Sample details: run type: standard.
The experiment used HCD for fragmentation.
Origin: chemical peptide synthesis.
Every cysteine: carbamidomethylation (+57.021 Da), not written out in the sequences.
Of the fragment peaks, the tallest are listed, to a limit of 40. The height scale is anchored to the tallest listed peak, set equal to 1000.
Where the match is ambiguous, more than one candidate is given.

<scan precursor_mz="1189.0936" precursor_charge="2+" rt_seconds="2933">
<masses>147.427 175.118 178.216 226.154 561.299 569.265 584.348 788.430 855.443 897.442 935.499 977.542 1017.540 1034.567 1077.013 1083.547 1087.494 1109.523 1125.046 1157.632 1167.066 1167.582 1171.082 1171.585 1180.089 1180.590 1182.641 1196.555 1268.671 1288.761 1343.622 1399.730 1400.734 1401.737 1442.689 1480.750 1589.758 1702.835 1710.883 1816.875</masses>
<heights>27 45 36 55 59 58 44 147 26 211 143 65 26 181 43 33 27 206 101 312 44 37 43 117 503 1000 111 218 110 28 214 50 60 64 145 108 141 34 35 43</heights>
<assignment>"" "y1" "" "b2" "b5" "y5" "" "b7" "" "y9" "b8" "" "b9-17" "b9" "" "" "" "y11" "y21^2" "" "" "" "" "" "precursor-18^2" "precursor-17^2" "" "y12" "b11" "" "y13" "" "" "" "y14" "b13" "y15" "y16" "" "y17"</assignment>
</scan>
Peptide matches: {"KPSTFNLFVFSPDTGAVSGSYR": "very high, 99%"}
PTMs: none; Chemical formula: C109H161N27O33; Matched intensity: 76%; Bond coverage: 12 of 21; Neutral mass: 2376.173 Da